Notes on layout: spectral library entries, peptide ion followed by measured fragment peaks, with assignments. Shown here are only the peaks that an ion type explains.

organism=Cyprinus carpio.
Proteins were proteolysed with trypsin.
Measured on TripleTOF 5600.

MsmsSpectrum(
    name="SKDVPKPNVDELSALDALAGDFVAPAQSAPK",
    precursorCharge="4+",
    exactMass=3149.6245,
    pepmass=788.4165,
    peak_list=[(120.081,25,"F immonium"),(129.101,14,"y1-18"),(185.130,11,"internal AL"),(197.128,11,"internal VP"),(212.103,11,"internal PN"),(244.166,19,"y2"),(297.155,33,"internal PAQ"),(349.696,14,"y7^2"),(368.192,14,"internal APAQ"),(402.231,13,"y4"),(430.232,15,"b4"),(698.383,65,"y7"),(705.372,16,"b13^2"),(731.885,16,"b14-18^2"),(769.422,100,"y8"),(770.406,19,"y16-18^2"),(854.939,25,"b16^2"),(868.489,42,"y9"),(890.459,42,"b17^2"),(1015.552,16,"y10"),(1080.548,13,"b10"),(1130.567,11,"y11"),(1187.625,13,"y12"),(1209.595,19,"b11"),(1258.657,11,"y13"),(1322.671,5,"b12"),(2136.058,16,"b21")]
)
Probability: 99%

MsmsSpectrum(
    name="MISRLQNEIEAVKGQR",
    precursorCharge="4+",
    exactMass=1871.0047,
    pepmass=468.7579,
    peak_list=[(102.055,7,"E immonium"),(104.054,27,"M immonium"),(217.135,49,"a2"),(244.650,9,"y4^2"),(245.132,6,"b2"),(329.702,12,"y6^2"),(360.198,54,"y3"),(394.227,10,"y7^2"),(450.763,11,"y8^2"),(485.284,7,"internal SRLQ"),(488.293,91,"y4"),(572.309,9,"y10^2"),(587.364,49,"y5"),(658.392,69,"y6"),(729.396,13,"b6"),(769.442,12,"y7-18"),(770.410,7,"y7-17"),(787.442,100,"y7"),(814.452,5,"y14^2"),(900.522,11,"y8"),(1253.671,5,"y11-18"),(1627.886,74,"y14"),(1723.918,6,"y15-17"),(1740.965,42,"y15")]
)
Probability: 99%